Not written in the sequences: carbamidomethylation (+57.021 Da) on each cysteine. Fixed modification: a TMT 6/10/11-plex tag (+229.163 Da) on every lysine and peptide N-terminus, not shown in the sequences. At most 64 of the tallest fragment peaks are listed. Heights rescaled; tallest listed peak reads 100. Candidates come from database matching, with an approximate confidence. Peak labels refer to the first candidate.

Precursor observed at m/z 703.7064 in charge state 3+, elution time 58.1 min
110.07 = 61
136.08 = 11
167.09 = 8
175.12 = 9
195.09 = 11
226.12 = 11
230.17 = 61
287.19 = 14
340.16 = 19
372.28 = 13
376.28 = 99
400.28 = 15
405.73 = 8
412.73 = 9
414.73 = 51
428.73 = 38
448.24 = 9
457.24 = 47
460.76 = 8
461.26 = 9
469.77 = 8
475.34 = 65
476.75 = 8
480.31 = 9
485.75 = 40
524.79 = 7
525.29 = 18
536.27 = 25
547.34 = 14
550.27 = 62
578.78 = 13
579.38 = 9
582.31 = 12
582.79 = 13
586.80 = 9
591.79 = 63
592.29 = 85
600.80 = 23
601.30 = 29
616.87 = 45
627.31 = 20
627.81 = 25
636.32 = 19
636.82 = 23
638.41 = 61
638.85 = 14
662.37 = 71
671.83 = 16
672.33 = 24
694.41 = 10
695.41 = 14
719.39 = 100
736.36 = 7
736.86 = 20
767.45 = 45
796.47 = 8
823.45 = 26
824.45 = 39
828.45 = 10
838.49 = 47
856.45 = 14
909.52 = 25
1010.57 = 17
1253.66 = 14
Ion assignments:
376.28: y1
475.34: y2
638.41: y3
767.45: y4
838.49: y5
909.52: y6
1010.57: y7
1253.66: y10
287.19: b1
400.28: b2
547.34: b3
662.37: b4
719.39: b5
856.45: b6
428.73: b6^2+
457.24: b7^2+
485.75: b8^2+
550.27: b9^2+
600.80: b10^2+
636.32: b11^2+
671.83: b12^2+
736.36: b13^2+
448.24: b7-18^2+
476.75: b8-18^2+
591.79: b10-18^2+
627.31: b11-18^2+
372.28: a2
828.45: a6
167.09: int. GH-28
195.09: int. GH
110.07: imm H
136.08: imm Y
230.17: tag ion
592.29: b10-18^2+ isotope
601.30: b10^2+ isotope
627.81: b11-18^2+ isotope
636.82: b11^2+ isotope
672.33: b12^2+ isotope
Possible identities:
- GIFDGHGGETAAEYVK (high)
Modified residues: only the fixed ones
Formula: C89[13C]8H147N21[15N]2O29
Calculated monoisotopic mass: 2108.0944 Da
Error: +1.4 ppm
Cleavages seen: 15 of 15
Neutral mass: 2108.097 Da

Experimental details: The study's record names Homo sapiens and Mus musculus. Conditions of this sample: method: TMT isobaric labelling, high pH reversed-phase fractionation, nanoLC-MS/MS DDA; fraction: fraction 11. Digestion of the proteins employed trypsin. Dissociation method: HCD.